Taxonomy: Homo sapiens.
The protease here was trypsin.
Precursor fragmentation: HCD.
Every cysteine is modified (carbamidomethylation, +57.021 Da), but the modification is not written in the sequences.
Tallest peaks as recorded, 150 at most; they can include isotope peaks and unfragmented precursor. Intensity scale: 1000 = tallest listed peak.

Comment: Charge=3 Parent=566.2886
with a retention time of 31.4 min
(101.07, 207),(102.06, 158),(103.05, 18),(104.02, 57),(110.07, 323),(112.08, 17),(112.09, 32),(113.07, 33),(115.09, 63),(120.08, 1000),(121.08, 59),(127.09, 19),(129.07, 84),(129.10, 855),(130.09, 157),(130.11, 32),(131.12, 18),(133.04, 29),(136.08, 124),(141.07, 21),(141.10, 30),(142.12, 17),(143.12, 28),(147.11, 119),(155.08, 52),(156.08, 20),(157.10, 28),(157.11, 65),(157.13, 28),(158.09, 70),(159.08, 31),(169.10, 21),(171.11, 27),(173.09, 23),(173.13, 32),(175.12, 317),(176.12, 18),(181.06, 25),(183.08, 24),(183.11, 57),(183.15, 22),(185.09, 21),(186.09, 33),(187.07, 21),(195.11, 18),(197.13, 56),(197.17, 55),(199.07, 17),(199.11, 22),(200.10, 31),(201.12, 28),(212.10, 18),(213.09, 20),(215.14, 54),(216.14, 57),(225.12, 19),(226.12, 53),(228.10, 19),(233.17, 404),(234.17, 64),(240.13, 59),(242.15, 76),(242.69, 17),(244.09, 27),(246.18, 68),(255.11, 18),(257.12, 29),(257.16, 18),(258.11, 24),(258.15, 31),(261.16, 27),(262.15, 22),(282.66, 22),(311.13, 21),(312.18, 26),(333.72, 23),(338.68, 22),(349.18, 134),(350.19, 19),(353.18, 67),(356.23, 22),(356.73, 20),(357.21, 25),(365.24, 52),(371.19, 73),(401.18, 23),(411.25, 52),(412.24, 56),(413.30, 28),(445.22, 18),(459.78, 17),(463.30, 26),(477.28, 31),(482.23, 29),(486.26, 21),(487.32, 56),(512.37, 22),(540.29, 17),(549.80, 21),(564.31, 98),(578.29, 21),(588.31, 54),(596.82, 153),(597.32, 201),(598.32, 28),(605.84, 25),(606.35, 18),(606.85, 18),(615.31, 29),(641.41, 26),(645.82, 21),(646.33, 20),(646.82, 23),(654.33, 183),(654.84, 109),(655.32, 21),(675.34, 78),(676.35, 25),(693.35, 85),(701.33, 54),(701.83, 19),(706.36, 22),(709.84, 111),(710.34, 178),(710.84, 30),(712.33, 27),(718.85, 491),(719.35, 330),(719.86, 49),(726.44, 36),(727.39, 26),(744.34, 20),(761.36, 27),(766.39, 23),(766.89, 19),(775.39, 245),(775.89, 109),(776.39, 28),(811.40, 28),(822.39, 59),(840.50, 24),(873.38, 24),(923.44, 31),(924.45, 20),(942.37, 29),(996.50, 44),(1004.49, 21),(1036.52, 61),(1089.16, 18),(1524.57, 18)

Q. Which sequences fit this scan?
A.
* FIEDRITEESKSSR 0.99

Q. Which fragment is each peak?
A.
- 175.12: y1
- 262.15: y2
- 349.18: y3
- 477.28: y4
- 564.31: y5
- 282.66: y5++
- 693.35: y6
- 822.39: y7
- 923.44: y8
- 1036.52: y9
- 596.82: y10++
- 654.33: y11++
- 718.85: y12++
- 775.39: y13++
- 261.16: b2
- 1004.49: b8
- 157.11: y1-H2O
- 158.09: y1-NH3
- 675.34: y6-H2O
- 588.31: y10-NH3++
- 645.82: y11-NH3++
- 710.34: y12-NH3++
- 766.39: y13-H2O++
- 709.84: b12-NH3++
- 233.17: a2
- 197.13: int(IT-H2O)
- 215.14: int(IT)
- 216.14: int(SK)
- 401.18: int(EDR)
- 102.06: imm(E)
- 112.09: imm(R-NH3)
- 120.08: imm(F)
- 121.08: imm(F) isotope
- 176.12: y1 isotope
- 234.17: a2 isotope
- 350.19: y3 isotope
- 597.32: y10++ isotope
- 646.33: y11-NH3++ isotope
- 654.84: y11++ isotope
- 710.84: y12-NH3++ isotope
- 719.35: y12++ isotope
- 719.86: y12++ 2nd isotope
- 766.89: y13-H2O++ isotope
- 775.89: y13++ isotope
- 776.39: y13++ 2nd isotope
- 924.45: y8 isotope

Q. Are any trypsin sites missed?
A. The missed-cleavage count is 2, with no cut after R5 and K11.

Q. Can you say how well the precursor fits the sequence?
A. Theoretical m/z = 566.2882, thus error = +0.7 ppm.